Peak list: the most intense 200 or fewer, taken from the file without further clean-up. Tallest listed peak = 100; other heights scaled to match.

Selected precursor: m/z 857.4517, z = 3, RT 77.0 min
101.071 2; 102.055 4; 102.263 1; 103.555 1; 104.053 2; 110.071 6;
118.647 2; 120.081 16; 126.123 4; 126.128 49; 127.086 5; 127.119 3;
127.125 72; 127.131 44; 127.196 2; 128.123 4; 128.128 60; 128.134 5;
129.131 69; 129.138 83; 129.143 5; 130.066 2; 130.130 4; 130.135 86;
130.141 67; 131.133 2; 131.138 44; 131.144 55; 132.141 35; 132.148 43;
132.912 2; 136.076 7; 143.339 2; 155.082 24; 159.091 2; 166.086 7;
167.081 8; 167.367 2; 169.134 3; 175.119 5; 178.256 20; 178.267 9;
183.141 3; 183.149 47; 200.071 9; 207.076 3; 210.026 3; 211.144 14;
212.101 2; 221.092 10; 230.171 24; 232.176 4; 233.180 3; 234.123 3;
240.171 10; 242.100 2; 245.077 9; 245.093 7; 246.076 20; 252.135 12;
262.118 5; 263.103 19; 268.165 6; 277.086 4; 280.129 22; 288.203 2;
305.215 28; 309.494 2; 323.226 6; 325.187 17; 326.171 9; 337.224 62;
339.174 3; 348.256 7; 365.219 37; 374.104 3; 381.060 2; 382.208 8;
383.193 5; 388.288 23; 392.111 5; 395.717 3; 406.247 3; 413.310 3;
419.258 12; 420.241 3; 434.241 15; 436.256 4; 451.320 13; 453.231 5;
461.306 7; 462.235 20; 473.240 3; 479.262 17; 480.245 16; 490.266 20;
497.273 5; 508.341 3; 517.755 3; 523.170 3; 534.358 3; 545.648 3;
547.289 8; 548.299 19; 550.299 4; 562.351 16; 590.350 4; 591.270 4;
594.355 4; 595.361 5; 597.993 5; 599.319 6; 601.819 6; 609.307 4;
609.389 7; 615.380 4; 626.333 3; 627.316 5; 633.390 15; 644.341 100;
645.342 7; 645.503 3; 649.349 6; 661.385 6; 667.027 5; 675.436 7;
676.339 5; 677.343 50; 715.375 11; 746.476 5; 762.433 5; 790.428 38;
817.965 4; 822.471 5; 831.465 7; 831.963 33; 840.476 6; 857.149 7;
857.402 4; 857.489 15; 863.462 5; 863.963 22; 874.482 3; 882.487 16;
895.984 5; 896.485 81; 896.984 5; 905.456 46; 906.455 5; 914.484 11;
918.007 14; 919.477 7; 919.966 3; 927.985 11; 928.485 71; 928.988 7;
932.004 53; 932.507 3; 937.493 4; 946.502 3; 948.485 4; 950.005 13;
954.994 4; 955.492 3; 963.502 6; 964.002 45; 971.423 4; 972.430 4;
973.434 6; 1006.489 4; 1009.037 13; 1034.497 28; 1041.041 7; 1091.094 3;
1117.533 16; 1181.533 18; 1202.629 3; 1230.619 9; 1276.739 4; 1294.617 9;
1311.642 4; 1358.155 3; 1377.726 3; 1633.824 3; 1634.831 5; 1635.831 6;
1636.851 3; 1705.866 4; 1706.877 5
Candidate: [TMTpro]-NEEIDEM[Oxidation]IK[TMTpro]EAPGPINF
Est. probability: 0.99
Other candidates: nothing close
Formula: C101[13C]14H182N22[15N]4O37S
Precursor mass error: +4.0 ppm
Bond coverage: 15 of 16
Source protein: Myosin regulatory light chain 2, ventricular/cardiac muscle isoform (Myl2, P51667)
Protein's organism: Mus musculus
Specificity: one end was not made by the enzyme
Ion assignments: 166.09 -> y1; 280.13 -> y2; 490.27 -> y4; 547.29 -> y5; 644.34 -> y6; 715.38 -> y7; 419.26 -> b1; 548.30 -> b2; 677.34 -> b3; 790.43 -> b4; 905.46 -> b5; 1034.50 -> b6; 1181.53 -> b7; 1294.62 -> b8; 863.96 -> b9++; 928.49 -> b10++; 964.00 -> b11++; 1041.04 -> b13++; 262.12 -> y2-H2O; 263.10 -> y2-NH3; 473.24 -> y4-NH3; 627.32 -> y6-NH3; 1117.53 -> b7-CH4SO; 1230.62 -> b8-CH4SO; 919.48 -> b10-H2O++; 919.97 -> b10-NH3++; 954.99 -> b11-H2O++; 649.35 -> a3; 762.43 -> a4; 252.14 -> int PGP; 268.17 -> int GPI; 325.19 -> int PIN; 365.22 -> int PGPI; 374.10 -> int DEM[Oxidation]-H2O; 382.21 -> int GPIN; 392.11 -> int DEM[Oxidation]; 479.26 -> int PGPIN; 615.38 -> int K[TMTpro]EA-H2O; 633.39 -> int K[TMTpro]EA; 675.44 -> int IK[TMTpro]E; 746.48 -> int IK[TMTpro]EA; 822.47 -> int EM[Oxidation]IK[TMTpro]; 102.06 -> imm E; 104.05 -> imm M; 120.08 -> imm F; 305.22 -> intact tag; 126.12 -> reporter; 126.13 -> reporter; 127.12 -> reporter; 127.13 -> reporter; 127.13 -> reporter; 128.12 -> reporter; 128.13 -> reporter; 128.13 -> reporter; 129.13 -> reporter; 129.14 -> reporter; 129.14 -> reporter; 130.13 -> reporter; 130.14 -> reporter; 130.14 -> reporter; 131.13 -> reporter; 131.14 -> reporter; 131.14 -> reporter; 132.14 -> reporter; 132.15 -> reporter; 645.34 -> y6 iso1; 906.46 -> b5 iso1; 928.99 -> b10++ iso1; 955.49 -> b11-H2O++ iso1

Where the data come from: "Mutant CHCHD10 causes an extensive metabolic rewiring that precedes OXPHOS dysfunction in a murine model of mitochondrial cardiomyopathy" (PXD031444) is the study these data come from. This one is from Mus musculus. Conditions of this sample: material: heart. The peptides result from digestion with trypsin. The instrument in this experiment was Orbitrap Fusion Lumos; ions were fragmented by HCD.